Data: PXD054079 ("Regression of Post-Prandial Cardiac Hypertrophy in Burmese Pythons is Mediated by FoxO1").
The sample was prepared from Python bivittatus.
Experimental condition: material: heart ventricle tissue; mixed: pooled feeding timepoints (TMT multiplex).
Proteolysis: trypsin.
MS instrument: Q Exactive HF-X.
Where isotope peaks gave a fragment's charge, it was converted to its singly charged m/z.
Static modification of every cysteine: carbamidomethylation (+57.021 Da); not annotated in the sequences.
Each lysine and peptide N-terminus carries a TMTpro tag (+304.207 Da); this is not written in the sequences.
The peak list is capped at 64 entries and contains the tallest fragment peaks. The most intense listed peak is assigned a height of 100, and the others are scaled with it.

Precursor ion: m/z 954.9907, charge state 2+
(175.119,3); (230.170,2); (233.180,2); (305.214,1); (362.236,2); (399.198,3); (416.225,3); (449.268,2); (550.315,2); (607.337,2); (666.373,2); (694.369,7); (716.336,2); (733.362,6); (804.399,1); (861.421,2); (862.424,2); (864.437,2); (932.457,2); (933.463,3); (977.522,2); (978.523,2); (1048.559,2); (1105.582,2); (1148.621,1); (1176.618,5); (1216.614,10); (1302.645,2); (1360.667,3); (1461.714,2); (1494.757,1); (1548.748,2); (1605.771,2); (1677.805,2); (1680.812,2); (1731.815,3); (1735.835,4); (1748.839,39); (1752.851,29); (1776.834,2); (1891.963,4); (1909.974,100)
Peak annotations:
- y(1) +R, 175.119
- y(4) +P[Oxidation]GA, 416.225
- y(7) +P[Oxidation]GF, 733.362
- y(8) +A, 804.399
- y(9) +G, 861.421
- y(10) +A, 932.457
- y(14), 1302.645
- b(1) +G, 362.236
- b(2) +S, 449.268
- b(3) +T, 550.315
- b(4) +G, 607.337
- b(5) +S, 694.369
- b(7) +P[Oxidation]G, 864.437
- b(8) +I, 977.522
- b(9) +A, 1048.559
- b(10) +G, 1105.582
- b(11) +A, 1176.618
- y(4)-NH3, 399.198
- y(7)-NH3, 716.336
- a(5), 666.373
- a(11), 1148.621
- cleaved tag, 305.214
- b(8) 13C, 978.523
Interpretation: GSTGSP[Oxidation]GIAGAP[Oxidation]GFP[Oxidation]GAR
Confidence in the match: likely
Measured neutral mass: 1907.967 Da